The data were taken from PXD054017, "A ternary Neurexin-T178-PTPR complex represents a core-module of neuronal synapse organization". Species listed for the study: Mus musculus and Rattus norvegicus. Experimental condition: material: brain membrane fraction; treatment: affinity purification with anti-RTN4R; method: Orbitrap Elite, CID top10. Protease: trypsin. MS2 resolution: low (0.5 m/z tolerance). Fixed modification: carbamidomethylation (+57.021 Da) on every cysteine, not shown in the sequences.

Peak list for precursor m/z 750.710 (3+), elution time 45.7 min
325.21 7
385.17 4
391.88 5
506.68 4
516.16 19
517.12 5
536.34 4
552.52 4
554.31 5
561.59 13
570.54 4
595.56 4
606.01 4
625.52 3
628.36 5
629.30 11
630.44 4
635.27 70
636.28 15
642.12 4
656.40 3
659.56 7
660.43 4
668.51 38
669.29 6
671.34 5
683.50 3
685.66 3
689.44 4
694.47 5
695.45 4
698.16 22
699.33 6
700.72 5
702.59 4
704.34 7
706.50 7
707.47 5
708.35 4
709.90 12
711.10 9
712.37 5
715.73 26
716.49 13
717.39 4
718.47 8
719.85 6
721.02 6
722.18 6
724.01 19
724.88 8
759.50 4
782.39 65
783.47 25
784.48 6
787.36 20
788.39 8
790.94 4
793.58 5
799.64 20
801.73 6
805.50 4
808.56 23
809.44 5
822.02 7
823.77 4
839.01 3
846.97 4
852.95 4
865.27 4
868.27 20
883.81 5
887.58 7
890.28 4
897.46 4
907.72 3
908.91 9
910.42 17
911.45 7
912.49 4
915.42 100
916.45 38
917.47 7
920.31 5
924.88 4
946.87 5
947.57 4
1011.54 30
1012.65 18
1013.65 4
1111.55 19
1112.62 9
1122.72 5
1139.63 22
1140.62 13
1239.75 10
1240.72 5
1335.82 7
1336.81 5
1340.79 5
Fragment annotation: 635.27 y5+; 782.39 y6+ +F; 910.42 y7+ +K; 1011.54 y8+ +T; 1139.63 y9+ +Q; 668.51 y11++ +PV; 868.27 y15++; 516.16 b4+; 629.30 b5+ +L; 787.36 b7+ +SA; 915.42 b8+ +Q; 1111.55 b10+ +PV; 1239.75 b11+ +Q; 1340.79 b12+ +T; 808.56 b14++ +KF; 897.46 b8-H2O+; 799.64 b14-H2O++; 517.12 b4+ iso1; 630.44 b5+ iso1; 636.28 y5+ iso1; 783.47 y6+ iso1; 788.39 b7+ iso1; 911.45 y7+ iso1; 916.45 b8+ iso1; 1012.65 y8+ iso1; 1112.62 b10+ iso1; 1140.62 y9+ iso1; 1240.72 b11+ iso1
Possible peptides: {"(fo)-SREDLSAQPVQTKFPAYER": 0.75, "S(fo)REDLSAQPVQTKFPAYER": 0.05}
The site of the modification is ambiguous.
Precursor neutral mass: 2249.108 Da